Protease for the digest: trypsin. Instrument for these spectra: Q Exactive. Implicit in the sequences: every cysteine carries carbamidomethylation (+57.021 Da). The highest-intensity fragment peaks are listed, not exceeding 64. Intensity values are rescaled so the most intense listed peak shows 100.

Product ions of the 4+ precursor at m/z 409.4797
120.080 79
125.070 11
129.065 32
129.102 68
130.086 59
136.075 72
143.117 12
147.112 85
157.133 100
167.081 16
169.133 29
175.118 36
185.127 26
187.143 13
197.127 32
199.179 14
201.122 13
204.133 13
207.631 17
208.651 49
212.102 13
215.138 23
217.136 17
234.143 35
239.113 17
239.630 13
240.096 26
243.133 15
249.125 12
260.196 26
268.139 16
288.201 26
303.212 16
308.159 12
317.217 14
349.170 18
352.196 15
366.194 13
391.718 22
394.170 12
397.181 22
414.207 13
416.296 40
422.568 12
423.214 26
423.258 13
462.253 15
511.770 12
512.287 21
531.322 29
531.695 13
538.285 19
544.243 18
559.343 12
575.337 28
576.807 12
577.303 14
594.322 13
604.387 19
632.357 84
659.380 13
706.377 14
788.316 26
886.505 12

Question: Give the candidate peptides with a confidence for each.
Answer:
1) QQILEHNLQDIRK (prob. 99%)

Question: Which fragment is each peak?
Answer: 129.102 [y1-H2O]; 130.086 [y1-NH3]; 147.112 [y1]; 208.651 [y3^2+]; 239.113 [b2-H2O]; 240.096 [b2-NH3]; 303.212 [y2]; 352.196 [b3-H2O]; 366.194 [b6-H2O^2+]; 416.296 [y3]; 422.568 [y10^3+]; 423.214 [b7-H2O^2+]; 512.287 [y8^2+]; 531.322 [y4]; 576.807 [y9^2+]; 594.322 [b5-H2O]; 659.380 [y5]; 886.505 [y7]
Probable co-eluting peptide: ALGLIDSK [z=2] - 185.127 [b2]; 234.143 [y2]; 349.170 [y3]; 462.253 [y4]; 575.337 [y5]; 632.357 [y6]